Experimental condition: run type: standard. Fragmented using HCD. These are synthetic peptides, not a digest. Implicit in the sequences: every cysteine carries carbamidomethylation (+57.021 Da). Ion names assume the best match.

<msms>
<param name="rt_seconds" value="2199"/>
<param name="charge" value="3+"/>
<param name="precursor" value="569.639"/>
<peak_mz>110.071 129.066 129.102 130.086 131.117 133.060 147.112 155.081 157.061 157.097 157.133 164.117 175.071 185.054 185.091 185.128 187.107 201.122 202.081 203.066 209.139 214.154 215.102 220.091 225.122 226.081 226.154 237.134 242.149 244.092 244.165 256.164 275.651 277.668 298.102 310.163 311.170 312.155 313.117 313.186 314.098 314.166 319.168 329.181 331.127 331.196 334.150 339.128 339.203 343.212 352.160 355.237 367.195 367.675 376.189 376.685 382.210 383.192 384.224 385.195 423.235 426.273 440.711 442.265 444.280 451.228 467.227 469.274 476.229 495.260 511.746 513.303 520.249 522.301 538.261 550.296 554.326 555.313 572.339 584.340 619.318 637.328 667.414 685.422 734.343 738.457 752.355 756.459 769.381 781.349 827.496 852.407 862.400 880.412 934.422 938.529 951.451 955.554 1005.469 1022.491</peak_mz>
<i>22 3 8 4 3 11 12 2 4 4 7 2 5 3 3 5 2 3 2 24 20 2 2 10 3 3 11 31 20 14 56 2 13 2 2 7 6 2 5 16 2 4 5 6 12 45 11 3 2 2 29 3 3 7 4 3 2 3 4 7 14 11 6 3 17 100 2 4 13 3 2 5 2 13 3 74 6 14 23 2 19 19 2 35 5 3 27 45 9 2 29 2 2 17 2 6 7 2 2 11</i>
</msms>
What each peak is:
- 147.112: y1
- 244.165: y2
- 331.196: y3
- 444.280: y4
- 572.339: y5
- 685.422: y6
- 343.212: y6(2+)
- 756.459: y7
- 827.496: y8
- 955.554: y9
- 237.134: b2
- 352.160: b3
- 451.228: b4
- 550.296: b5
- 275.651: b5(2+)
- 637.328: b6
- 319.168: b6(2+)
- 752.355: b7
- 376.685: b7(2+)
- 880.412: b8
- 440.711: b8(2+)
- 951.451: b9
- 476.229: b9(2+)
- 1022.491: b10
- 511.746: b10(2+)
- 129.102: y1-H2O
- 130.086: y1-NH3
- 226.154: y2-H2O
- 313.186: y3-H2O
- 157.097: y3-H2O(2+)
- 426.273: y4-H2O
- 554.326: y5-H2O
- 555.313: y5-NH3
- 277.668: y5-H2O(2+)
- 667.414: y6-H2O
- 938.529: y9-NH3
- 469.274: y9-H2O(2+)
- 334.150: b3-H2O
- 619.318: b6-H2O
- 310.163: b6-H2O(2+)
- 734.343: b7-H2O
- 367.675: b7-H2O(2+)
- 862.400: b8-H2O
- 934.422: b9-NH3
- 467.227: b9-H2O(2+)
- 1005.469: b10-NH3
- 209.139: a2
- 423.235: a4
- 522.301: a5
- 157.133: int AL-CO
- 175.071: int SD-CO
- 185.054: int SD-H2O
- 185.091: int SP
- 185.128: int AL
- 187.107: int VS
- 201.122: int LS
- 203.066: int SD
- 214.154: int LQ-CO
- 215.102: int VD
- 242.149: int LQ
- 244.092: int DQ
- 256.164: int AAL
- 311.170: int QLS-H2O
- 329.181: int QLS
- 331.127: int SDQ
- 384.224: int QAAL
- 442.265: int LQLS
- 110.071: immonium H
Putative peptide: HVDVVSDQAALQLSPK - very strong, 99%
Calculated monoisotopic mass: 1705.8999 Da
Intensity explained: 89%
Order not fixed by the main ion series: H1-V2